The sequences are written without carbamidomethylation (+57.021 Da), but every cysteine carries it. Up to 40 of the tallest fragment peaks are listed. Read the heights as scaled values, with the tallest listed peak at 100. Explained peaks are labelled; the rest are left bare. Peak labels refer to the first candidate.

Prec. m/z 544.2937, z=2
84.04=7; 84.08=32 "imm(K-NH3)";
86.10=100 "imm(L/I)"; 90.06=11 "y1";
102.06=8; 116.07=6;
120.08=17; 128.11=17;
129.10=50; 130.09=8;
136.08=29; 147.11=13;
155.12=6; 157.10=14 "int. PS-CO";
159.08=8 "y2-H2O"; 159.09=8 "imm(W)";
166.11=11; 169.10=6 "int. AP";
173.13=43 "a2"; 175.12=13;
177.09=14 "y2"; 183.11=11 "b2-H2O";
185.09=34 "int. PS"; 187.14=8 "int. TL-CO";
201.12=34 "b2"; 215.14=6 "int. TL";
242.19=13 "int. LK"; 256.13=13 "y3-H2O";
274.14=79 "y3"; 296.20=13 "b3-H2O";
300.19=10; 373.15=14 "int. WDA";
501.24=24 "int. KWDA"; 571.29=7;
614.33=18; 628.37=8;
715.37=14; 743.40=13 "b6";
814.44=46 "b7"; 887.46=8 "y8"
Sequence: VTLKWDAPSA (0.99)
Mods: none; Theoretical neutral mass: 1086.5710 Da; Precursor mass error: +1.7 ppm; Bond coverage: 5 of 9; Observed mass: 1086.573 Da

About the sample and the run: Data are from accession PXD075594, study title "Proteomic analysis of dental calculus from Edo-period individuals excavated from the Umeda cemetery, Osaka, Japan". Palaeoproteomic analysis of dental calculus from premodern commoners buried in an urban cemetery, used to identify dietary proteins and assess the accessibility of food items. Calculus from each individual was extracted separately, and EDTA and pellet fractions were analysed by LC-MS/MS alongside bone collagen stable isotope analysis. Recorded for this sample: organism: Homo sapiens; material: dental calculus (archaeological). For digestion, trypsin was used. The mass spectrometer used was Q Exactive Plus, with HCD as the fragmentation method.